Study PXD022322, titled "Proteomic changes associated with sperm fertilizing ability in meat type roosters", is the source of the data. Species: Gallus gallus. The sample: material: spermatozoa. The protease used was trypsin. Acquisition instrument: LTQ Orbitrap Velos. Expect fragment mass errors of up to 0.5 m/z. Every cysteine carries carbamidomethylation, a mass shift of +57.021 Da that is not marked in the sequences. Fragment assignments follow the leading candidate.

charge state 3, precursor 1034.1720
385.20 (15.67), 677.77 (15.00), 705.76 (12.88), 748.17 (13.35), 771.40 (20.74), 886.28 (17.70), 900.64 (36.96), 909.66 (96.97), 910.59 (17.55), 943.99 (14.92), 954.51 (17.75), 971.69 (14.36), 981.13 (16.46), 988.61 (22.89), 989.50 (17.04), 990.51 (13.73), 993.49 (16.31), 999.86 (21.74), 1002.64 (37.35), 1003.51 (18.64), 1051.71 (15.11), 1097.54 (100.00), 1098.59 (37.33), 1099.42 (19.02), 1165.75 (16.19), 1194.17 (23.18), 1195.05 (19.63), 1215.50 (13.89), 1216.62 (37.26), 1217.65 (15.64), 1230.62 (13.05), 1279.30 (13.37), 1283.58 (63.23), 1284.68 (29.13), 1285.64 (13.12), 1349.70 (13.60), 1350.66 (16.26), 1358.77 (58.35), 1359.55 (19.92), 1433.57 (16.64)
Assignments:
b3+: 385.20
y6+: 771.40
b15-H2O++: 900.64
b15++: 909.66
b8+: 954.51
b16-H2O++: 993.49
b16++: 1002.64
y9+: 1097.54
y9+ M+1: 1098.59
b19++: 1165.75
y19-H2O++: 1194.17
b20++: 1215.50
b10+: 1216.62
b10+ M+1: 1217.65
b21++: 1279.30
y10+: 1283.58
y10+ M+1: 1284.68
y22-H2O++: 1349.70
y22++: 1358.77
Candidate: RLDPLTEEVYHTTFDWPNDVQIQQR 90%
Modified residues: none; Molecular formula: C138H206N38O44; Calculated mass: 3099.5050 Da; Precursor mass error: -3.5 ppm; Bonds covered: 8 of 24; Species: Gallus gallus